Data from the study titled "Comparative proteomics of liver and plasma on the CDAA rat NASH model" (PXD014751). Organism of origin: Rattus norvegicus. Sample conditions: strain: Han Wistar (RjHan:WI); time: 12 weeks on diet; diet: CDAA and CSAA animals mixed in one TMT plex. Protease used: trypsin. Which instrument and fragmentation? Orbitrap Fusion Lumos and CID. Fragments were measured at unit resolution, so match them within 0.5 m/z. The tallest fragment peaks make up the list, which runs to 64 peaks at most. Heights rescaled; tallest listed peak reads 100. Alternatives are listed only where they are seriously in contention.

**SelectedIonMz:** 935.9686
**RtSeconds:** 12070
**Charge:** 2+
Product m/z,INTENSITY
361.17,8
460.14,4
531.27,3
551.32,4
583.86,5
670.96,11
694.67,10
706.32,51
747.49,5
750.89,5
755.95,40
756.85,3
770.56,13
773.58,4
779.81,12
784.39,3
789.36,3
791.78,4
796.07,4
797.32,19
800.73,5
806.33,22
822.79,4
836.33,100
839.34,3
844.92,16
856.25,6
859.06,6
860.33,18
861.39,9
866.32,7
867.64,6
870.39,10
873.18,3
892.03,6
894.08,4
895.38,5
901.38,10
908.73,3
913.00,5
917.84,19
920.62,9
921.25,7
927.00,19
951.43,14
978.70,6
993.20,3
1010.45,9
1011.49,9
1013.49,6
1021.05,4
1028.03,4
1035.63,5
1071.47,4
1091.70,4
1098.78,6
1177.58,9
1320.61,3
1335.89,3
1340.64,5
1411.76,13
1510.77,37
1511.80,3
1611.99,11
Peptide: (tmt)-ASYGVEDPEYAVTQL (firm)
Chemical formula: C81[13C]4H128N17[15N]O29 | Matched intensity: 41% | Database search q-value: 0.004 | From protein: Stomatin-like protein 2, mitochondrial (Stoml2, Q4FZT0) | Residues: 115-129 | Measured neutral mass: 1869.923 Da
Ions assigned: 361.17 = y3; 460.14 = y4; 531.27 = y5; 694.67 = y6; 920.62 = y8; 1035.63 = y9; 1320.61 = y12; 551.32 = b3; 836.33 = b6; 951.43 = b7; 1177.58 = b9; 1340.64 = b10; 1411.76 = b11; 1510.77 = b12; 1611.99 = b13; 806.33 = y7-NH3; 927.00 = p-H2O++; 1511.80 = b12 13C